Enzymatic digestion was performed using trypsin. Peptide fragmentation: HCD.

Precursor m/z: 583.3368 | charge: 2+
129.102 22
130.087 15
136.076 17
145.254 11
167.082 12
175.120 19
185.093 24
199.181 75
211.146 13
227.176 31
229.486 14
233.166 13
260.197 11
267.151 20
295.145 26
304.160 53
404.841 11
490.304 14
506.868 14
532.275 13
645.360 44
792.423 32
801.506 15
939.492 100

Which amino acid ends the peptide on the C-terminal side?
Arginine (R)

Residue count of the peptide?
Length: 9 residues.

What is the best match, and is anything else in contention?
LIFFIIDER
Posterior probability: 99%

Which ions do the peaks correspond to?
175.120 = y1 | 199.181 = a2 | 227.176 = b2 | 267.151 = FF-CO internal | 295.145 = FF internal | 304.160 = y2 | 532.275 = y4 | 645.360 = y5 | 792.423 = y6 | 939.492 = y7

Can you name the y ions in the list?
y1, y2, y4, y5, y6 and y7.

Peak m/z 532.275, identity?
m/z 532.275 is labelled y4, which refers to the last 4 residues (IDER), charge 1+.

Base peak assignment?
m/z 939.492 is labelled y7, which refers to the last 7 residues (FFIIDER), charge 1+.